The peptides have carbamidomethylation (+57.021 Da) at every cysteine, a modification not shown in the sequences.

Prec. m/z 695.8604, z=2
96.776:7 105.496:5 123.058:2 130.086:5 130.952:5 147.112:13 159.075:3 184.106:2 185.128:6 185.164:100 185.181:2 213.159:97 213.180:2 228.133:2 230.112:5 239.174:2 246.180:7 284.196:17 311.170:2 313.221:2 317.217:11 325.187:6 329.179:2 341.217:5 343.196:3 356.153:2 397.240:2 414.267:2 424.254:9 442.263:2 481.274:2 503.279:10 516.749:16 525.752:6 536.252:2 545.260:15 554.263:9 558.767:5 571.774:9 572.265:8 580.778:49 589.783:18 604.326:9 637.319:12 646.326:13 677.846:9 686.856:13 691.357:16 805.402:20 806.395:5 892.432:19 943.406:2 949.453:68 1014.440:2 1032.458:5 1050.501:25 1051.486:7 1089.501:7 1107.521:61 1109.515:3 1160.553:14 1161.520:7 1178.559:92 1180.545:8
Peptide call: VLAGTGSNSTGEAVK
Match confidence: 99%
Other contenders: n/a
Modified residues: none
Formula: C57H99N17O23
Monoisotopic mass: 1389.7100 Da
Explained intensity: 87%
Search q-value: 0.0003
Measured neutral mass: 1389.706 Da
Ion assignments: 130.086 -> y1-NH3, 147.112 -> y1, 159.075 -> internal GT, 185.128 -> internal LA, 185.164 -> a2, 213.159 -> b2, 230.112 -> internal AGT, 246.180 -> y2, 284.196 -> b3, 313.221 -> a4, 317.217 -> y3, 341.217 -> b4, 343.196 -> internal LAGT, 414.267 -> a5, 424.254 -> b5-H2O, 442.263 -> b5, 481.274 -> b6-H2O, 503.279 -> y5, 516.749 -> y11-H2O++, 525.752 -> y11++, 545.260 -> y12-H2O++, 554.263 -> y12++, 580.778 -> y13-H2O++, 589.783 -> y13++, 604.326 -> y6, 637.319 -> y14-H2O++, 646.326 -> y14++, 686.856 -> parent-H2O++, 691.357 -> y7, 805.402 -> y8, 892.432 -> y9, 949.453 -> y10, 1050.501 -> y11, 1089.501 -> y12-H2O, 1107.521 -> y12, 1160.553 -> y13-H2O, 1178.559 -> y13

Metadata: The sample: organism: Synechococcus; treatment: cyanophage infection. enzyme=trypsin. The fragmentation method was HCD, and the measurements were made on Q Exactive.